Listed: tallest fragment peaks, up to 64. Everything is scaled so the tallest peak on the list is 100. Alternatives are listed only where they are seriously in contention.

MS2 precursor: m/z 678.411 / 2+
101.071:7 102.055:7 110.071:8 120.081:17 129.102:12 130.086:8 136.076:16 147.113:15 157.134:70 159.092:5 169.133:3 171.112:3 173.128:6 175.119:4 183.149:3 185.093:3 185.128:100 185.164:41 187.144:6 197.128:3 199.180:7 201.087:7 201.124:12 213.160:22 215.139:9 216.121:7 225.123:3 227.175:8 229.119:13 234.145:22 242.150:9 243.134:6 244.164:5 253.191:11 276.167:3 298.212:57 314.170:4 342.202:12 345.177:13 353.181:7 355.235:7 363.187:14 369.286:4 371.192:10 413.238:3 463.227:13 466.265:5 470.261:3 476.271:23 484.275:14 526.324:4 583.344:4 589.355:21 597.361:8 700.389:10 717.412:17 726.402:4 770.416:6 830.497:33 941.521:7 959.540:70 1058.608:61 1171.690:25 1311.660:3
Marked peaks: 147.113: y1 +K | 234.145: y2 +S | 363.187: y3 +E | 476.271: y4 +L | 589.355: y5 +L | 717.412: y6 +Q | 830.497: y7 +L | 959.540: y8 +E | 1058.608: y9 +V | 1171.690: y10 +L | 185.128: b2 +AL | 298.212: b3 +L | 526.324: b5 +VE | 129.102: y1-18 | 130.086: y1-17 | 345.177: y3-18 | 700.389: y6-17 | 941.521: y8-18 | 157.134: a2 | 185.164: internal-LV-28 | 199.180: internal-LL-28 | 201.124: internal-VE-28 | 213.160: internal-LV | 215.139: internal-EL-28 | 225.123: internal-EL-18 | 227.175: internal-LL | 229.119: internal-VE | 242.150: internal-LQ | 243.134: internal-EL | 342.202: internal-LVE | 353.181: internal-ELQ-18 | 355.235: internal-LQL | 371.192: internal-ELQ | 470.261: internal-VELQ | 484.275: internal-ELQL | 101.071: Imm-Q | 102.055: Imm-E
Rank 1: ALLVELQLLESK 0.99
Modified residues: none
Formula: C62H110N14O19
Calculated monoisotopic mass: 1354.8072 Da
Explained intensity: 82%
Backbone bonds with an ion: 10 of 11
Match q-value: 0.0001
Source protein: 26S proteasome non-ATPase regulatory subunit 11A (psmd11a, F6P3G4)
Taxon: Danio rerio
Measured neutral mass: 1354.807 Da

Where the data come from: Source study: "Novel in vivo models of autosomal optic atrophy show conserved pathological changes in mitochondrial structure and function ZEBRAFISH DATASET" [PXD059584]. Taxonomy: Danio rerio. Sample conditions: material: larval heads. The proteins had been digested by trypsin. Source instrument: Q Exactive. Fragment m/z values are singly charged equivalents where a charge could be assigned, and as recorded otherwise.